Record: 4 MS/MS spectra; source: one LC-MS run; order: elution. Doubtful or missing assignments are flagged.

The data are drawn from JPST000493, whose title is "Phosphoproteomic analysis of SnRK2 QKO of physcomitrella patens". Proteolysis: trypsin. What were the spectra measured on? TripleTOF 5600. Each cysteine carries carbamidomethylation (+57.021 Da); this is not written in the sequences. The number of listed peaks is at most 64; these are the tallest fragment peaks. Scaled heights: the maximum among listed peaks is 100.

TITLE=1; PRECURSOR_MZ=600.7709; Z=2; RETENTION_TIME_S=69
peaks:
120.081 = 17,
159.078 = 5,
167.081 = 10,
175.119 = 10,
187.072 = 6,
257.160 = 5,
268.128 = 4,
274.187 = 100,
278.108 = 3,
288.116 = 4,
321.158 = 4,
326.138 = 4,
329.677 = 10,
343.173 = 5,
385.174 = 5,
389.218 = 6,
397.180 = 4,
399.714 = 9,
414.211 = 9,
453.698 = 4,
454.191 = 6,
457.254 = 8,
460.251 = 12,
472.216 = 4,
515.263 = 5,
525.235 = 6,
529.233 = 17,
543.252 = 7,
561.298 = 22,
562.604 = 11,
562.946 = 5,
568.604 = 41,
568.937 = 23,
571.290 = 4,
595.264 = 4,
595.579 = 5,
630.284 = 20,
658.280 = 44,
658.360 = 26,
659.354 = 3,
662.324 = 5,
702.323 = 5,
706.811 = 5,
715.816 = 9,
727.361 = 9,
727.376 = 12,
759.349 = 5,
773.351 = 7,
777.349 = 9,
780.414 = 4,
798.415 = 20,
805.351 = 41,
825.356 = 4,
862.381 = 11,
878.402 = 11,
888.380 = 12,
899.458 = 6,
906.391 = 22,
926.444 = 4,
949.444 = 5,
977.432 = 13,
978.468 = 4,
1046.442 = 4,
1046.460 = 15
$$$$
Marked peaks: none made
Rank 1: no peptide assigned
Observed mass: 1199.527 Da

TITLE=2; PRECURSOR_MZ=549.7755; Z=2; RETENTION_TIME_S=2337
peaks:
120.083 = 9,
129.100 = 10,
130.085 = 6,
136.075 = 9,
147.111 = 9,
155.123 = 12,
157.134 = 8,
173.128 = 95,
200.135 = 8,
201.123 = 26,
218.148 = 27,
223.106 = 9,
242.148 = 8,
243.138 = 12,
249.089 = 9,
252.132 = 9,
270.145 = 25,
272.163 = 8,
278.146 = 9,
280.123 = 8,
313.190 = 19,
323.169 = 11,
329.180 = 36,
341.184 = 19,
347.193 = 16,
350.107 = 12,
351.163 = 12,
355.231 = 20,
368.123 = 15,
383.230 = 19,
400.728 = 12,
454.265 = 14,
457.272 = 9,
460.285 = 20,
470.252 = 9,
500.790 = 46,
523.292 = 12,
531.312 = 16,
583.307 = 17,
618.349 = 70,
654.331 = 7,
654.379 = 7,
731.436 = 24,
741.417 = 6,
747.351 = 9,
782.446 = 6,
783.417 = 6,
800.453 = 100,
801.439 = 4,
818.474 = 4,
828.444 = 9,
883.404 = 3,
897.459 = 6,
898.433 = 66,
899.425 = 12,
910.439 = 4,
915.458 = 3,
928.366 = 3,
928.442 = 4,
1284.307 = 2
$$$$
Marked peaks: {"y1-17": 130.09, "y1": 147.11, "a2": 173.13, "b2": 201.12, "y2": 218.15, "b3-98": 270.15, "y3-17": 272.16, "b3-18": 350.11, "b3": 368.12, "b4-98": 383.23, "y8-98^2": 400.73, "precursor-98^2": 500.79, "y6": 618.35, "y7": 731.44, "b8-98": 783.42, "y8-98": 800.45, "y8": 898.43}
Rank 1: VTS[Phospho]LIESAAK
Match confidence: fair, 75%
Other possibilities: another sequence or form (speculative, 25%)
Observed mass: 1097.536 Da

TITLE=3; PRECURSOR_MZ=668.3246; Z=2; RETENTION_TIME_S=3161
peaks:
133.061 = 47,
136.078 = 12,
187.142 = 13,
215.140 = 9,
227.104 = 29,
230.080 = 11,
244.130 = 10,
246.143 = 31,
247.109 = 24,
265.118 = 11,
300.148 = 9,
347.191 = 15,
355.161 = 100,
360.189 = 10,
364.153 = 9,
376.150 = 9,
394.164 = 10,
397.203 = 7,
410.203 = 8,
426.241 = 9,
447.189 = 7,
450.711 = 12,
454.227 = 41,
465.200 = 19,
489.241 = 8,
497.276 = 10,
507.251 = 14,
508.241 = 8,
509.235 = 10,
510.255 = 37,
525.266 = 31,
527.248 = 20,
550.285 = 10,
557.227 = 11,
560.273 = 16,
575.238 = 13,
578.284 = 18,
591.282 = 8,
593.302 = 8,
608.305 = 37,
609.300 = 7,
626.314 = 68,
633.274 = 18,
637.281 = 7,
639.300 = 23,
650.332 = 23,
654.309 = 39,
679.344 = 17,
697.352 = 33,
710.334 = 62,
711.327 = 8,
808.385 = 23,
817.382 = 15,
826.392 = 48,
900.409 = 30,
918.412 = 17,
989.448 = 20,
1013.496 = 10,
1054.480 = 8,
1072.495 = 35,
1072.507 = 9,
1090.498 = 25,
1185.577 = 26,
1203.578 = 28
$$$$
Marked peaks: none made
Rank 1: no reliable match
Observed mass: 1334.635 Da

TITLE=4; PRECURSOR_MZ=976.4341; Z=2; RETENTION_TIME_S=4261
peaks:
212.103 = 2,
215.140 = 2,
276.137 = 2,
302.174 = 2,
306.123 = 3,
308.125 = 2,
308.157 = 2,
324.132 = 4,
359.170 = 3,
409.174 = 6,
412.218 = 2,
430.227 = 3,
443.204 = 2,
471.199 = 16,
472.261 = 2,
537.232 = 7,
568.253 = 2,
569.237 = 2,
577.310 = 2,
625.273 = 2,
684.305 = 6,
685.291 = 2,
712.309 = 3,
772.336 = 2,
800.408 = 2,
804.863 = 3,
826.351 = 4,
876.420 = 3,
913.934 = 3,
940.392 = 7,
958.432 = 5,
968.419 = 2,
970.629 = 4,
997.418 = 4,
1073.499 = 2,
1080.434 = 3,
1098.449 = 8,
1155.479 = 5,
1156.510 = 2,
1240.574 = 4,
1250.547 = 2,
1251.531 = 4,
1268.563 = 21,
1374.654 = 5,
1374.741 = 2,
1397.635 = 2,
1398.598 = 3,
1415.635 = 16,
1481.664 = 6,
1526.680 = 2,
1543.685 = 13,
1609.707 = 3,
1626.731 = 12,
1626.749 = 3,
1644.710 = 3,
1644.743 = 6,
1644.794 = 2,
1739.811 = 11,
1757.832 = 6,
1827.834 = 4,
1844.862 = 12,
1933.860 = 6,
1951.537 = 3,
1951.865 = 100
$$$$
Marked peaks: none made
Rank 1: none found
Observed mass: 1950.854 Da